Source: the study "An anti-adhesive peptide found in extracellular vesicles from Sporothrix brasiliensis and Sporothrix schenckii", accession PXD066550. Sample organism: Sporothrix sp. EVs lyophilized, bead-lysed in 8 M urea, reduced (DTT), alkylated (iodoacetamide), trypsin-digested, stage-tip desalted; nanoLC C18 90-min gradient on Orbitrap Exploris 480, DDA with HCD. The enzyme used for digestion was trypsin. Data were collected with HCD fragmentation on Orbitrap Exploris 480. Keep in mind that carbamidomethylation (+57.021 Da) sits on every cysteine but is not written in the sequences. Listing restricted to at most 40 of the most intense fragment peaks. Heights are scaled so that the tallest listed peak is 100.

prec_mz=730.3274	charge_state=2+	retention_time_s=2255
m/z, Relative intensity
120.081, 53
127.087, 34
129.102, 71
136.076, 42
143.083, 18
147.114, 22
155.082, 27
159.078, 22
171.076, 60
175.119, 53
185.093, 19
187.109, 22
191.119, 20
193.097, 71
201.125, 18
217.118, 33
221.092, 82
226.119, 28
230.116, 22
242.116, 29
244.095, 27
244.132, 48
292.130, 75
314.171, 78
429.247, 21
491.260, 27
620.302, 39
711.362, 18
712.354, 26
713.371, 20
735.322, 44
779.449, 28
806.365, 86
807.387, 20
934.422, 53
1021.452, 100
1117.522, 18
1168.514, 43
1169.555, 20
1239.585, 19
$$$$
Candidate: GYAFSQADESQTR
Est. probability: 99%
Bond coverage: 9 of 12
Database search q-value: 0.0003
Stretches of unproven order: G1-Y2, S10-T12
Peak assignments: {"imm. F": 120.08, "imm. Y": 136.08, "y1+": 175.12, "a2+": 193.10, "b2+": 221.09, "int(QT)": 230.12, "b3+": 292.13, "y4+": 491.26, "y5+": 620.30, "y6+": 735.32, "y7+": 806.37, "y8+": 934.42, "y9+": 1021.45, "y10+": 1168.51}